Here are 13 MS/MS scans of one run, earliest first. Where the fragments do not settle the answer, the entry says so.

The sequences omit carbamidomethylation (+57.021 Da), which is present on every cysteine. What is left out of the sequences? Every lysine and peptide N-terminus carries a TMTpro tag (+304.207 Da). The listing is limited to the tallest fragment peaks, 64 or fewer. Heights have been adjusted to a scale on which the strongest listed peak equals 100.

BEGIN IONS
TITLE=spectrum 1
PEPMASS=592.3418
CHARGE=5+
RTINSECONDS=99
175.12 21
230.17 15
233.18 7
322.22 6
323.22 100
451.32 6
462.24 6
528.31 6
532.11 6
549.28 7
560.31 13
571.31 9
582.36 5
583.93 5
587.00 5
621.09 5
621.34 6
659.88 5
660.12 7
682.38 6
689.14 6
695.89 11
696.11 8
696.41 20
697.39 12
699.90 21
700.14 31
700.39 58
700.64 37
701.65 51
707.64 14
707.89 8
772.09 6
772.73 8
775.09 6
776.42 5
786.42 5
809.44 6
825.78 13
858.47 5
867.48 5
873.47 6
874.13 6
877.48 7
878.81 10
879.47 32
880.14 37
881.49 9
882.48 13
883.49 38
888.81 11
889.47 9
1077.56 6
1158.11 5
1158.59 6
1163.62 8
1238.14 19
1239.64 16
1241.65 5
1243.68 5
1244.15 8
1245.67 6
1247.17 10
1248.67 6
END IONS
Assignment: no reliable match

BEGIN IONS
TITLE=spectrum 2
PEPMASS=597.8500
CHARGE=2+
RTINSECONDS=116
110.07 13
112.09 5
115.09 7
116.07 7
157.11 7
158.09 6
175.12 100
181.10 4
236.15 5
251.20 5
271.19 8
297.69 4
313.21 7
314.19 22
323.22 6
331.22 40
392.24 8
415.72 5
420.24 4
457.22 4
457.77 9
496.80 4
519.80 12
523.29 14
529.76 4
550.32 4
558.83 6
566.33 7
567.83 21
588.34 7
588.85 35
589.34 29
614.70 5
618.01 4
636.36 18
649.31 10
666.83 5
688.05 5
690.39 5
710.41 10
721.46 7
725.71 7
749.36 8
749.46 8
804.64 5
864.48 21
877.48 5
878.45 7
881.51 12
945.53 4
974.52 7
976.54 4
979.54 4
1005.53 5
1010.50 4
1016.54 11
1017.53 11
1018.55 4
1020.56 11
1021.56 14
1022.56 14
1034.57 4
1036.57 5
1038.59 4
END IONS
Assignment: SMIIDRR, 75%
Ions assigned:
  175.12 y1 +R
  331.22 y2 +R
  392.24 b1 +S
  523.29 b2 +M
  636.36 b3 +I
  749.46 b4 +I
  864.48 b5 +D
  157.11 y1-H2O
  158.09 y1-NH3
  313.21 y2-H2O
  314.19 y2-NH3
  721.46 a4
  588.85 precursor-H2O(2+)
  589.34 precursor-NH3(2+)
  112.09 R-NH3 immonium

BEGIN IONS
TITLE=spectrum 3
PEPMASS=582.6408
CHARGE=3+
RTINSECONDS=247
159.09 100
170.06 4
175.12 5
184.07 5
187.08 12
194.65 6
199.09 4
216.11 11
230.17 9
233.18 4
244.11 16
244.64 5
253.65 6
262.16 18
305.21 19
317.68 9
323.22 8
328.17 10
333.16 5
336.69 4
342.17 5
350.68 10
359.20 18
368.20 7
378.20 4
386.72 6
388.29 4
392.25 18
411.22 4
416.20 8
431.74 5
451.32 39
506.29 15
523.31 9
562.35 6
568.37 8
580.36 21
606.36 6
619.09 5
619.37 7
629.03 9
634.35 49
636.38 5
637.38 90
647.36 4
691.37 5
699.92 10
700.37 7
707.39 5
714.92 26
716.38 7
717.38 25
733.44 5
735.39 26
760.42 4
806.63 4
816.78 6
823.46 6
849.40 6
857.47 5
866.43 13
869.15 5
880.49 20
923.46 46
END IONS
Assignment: SNQTMGWGEK, 99%
Bonds covered: 9 of 9 | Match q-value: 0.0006 | Organism: Homo sapiens
Ions assigned:
  451.32 y1 +K
  580.36 y2 +E
  637.38 y3 +G
  823.46 y4 +W
  880.49 y5 +G
  392.25 b1 +S
  506.29 b2 +N
  634.35 b3 +Q
  735.39 b4 +T
  866.43 b5 +M
  923.46 b6 +G
  562.35 y2-H2O
  619.37 y3-H2O
  431.74 y5-H2O(2+)
  717.38 b4-H2O
  849.40 b5-NH3
  606.36 a3
  216.11 internal-GW-CO
  244.11 internal-GW
  159.09 W immonium
  305.21 whole tag

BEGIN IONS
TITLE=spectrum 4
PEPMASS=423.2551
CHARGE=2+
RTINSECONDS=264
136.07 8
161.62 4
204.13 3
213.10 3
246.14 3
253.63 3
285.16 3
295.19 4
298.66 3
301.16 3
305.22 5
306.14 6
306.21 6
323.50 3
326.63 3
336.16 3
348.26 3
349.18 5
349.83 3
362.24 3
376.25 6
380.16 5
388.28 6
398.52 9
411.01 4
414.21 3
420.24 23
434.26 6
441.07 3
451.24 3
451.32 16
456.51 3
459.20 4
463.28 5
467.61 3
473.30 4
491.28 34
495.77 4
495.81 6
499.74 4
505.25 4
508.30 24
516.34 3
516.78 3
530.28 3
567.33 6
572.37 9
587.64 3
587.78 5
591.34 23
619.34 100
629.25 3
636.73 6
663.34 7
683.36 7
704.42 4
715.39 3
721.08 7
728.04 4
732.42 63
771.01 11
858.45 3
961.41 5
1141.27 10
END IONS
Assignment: not identified

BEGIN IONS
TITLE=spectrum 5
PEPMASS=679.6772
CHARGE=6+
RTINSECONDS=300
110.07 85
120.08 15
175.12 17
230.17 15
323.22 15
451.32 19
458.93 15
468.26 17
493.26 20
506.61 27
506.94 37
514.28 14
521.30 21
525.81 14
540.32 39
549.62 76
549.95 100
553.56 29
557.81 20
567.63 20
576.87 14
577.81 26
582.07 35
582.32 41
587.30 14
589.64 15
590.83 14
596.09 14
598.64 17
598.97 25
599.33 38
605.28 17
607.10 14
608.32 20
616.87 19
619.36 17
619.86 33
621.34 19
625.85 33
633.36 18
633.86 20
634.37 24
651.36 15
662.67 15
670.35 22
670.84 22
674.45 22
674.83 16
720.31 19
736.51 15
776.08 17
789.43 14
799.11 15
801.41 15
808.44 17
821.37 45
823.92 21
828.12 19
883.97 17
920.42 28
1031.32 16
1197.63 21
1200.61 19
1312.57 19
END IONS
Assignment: unknown

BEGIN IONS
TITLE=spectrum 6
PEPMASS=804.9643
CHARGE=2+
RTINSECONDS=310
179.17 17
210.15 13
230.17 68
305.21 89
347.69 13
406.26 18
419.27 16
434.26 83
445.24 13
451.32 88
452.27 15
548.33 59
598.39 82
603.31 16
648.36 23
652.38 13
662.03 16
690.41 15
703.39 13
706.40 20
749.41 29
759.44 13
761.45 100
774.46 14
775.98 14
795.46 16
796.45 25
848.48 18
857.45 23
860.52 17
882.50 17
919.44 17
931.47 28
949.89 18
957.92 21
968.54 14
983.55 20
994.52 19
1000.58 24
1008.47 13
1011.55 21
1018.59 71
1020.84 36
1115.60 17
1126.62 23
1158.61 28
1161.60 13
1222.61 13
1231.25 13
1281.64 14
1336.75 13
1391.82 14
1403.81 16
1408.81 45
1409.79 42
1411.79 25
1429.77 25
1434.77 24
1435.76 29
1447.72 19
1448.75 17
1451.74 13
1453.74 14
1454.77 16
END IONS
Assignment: unknown

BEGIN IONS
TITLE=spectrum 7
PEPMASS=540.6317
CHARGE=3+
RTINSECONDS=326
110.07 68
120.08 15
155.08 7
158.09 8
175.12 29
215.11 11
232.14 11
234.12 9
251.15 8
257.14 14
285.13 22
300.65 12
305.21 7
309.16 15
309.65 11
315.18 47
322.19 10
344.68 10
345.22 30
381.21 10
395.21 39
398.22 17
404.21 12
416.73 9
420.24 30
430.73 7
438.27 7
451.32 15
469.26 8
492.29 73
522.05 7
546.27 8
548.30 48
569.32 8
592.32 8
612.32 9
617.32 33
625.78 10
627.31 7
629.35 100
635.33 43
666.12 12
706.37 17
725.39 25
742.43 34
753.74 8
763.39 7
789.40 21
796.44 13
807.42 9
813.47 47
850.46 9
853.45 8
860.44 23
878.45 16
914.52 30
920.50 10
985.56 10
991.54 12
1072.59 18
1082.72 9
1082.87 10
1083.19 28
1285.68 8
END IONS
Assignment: unidentified

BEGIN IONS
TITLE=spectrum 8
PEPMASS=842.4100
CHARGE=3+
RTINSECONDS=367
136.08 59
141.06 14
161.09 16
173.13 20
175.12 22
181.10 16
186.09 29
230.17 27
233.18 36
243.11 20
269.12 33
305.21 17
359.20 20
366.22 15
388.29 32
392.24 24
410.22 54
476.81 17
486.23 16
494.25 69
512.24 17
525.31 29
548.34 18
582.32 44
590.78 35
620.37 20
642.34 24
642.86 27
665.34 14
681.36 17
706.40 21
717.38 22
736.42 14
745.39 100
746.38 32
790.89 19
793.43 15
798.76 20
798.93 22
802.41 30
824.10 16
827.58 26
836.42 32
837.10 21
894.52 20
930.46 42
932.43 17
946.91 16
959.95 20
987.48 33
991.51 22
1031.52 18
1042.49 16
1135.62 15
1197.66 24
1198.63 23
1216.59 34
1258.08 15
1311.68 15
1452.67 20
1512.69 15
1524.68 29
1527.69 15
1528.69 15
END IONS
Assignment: no peptide assigned

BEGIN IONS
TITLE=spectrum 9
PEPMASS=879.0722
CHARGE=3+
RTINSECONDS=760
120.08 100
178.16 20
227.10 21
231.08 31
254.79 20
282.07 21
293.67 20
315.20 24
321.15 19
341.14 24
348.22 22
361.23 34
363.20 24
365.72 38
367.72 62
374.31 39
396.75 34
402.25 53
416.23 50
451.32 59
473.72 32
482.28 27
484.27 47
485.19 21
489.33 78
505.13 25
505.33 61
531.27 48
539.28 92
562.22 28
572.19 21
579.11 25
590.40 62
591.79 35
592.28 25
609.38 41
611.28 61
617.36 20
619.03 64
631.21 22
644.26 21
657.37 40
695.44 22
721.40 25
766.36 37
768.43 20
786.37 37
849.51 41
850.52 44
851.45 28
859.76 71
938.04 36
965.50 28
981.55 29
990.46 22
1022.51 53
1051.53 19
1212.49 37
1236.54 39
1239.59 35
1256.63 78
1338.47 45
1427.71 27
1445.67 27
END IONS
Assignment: GHSACEPENLEFSSFMFWR, 35%
Ions assigned:
  786.37 y5
  1236.54 y9
  293.67 b3(2+) +GHS
  657.37 b4 +A
  473.72 b6(2+) +CE
  1445.67 y11-H2O
  120.08 F immonium

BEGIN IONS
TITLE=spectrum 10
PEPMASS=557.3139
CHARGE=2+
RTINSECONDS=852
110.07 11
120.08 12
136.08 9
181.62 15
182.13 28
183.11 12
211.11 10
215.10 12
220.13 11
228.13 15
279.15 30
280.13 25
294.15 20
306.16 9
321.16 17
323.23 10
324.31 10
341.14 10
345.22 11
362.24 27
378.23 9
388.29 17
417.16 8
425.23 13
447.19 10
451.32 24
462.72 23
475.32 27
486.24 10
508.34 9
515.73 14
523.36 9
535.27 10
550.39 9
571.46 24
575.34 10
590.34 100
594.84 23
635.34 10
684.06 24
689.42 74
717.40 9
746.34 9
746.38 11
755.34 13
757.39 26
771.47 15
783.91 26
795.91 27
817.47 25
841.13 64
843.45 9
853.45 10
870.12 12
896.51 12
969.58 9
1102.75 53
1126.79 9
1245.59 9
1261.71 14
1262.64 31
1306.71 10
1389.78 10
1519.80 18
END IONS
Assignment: no confident match

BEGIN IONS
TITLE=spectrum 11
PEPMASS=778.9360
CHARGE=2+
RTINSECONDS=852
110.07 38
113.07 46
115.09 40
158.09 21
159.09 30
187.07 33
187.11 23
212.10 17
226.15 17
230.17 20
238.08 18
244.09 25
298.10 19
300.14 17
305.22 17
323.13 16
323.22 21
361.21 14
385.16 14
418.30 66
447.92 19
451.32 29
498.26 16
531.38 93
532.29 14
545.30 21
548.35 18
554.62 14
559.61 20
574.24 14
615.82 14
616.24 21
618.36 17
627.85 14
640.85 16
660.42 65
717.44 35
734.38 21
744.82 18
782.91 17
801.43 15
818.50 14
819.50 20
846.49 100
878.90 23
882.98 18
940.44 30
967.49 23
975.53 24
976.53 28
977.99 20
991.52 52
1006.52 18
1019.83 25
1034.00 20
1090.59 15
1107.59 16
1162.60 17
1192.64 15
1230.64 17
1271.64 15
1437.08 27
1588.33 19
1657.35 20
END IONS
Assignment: none found

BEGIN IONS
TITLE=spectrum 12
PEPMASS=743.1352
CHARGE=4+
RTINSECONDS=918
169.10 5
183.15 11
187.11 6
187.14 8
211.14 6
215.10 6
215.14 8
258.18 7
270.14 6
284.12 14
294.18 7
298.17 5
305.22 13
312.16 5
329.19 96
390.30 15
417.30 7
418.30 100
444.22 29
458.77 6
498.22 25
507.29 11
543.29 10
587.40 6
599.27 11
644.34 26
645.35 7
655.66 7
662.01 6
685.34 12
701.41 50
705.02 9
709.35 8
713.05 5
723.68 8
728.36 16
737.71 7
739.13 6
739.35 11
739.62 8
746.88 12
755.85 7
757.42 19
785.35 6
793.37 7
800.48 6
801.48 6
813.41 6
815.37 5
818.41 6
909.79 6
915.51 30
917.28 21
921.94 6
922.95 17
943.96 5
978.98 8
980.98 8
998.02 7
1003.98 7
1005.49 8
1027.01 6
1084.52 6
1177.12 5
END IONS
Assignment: unassigned

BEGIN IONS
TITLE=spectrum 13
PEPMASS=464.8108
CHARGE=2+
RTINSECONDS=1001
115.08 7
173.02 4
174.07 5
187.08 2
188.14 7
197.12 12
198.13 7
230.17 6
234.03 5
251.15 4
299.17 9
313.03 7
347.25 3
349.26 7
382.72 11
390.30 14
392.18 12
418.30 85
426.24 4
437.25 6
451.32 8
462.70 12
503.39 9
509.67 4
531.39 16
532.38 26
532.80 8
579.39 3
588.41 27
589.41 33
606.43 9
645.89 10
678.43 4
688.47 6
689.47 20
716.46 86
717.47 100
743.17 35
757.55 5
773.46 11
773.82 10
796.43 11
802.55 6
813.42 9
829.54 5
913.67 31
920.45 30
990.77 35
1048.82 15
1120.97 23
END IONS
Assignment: not identified

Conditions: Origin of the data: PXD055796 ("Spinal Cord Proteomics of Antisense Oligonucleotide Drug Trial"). Organism(s): Homo sapiens. Conditions of this sample: run type: fraction series; material: spinal cord tissue; extract: high-pH reversed-phase peptide fraction; fraction: 87. The protease here was trypsin. The peptide ions were fragmented by HCD; the mass spectrometer was Orbitrap Astral.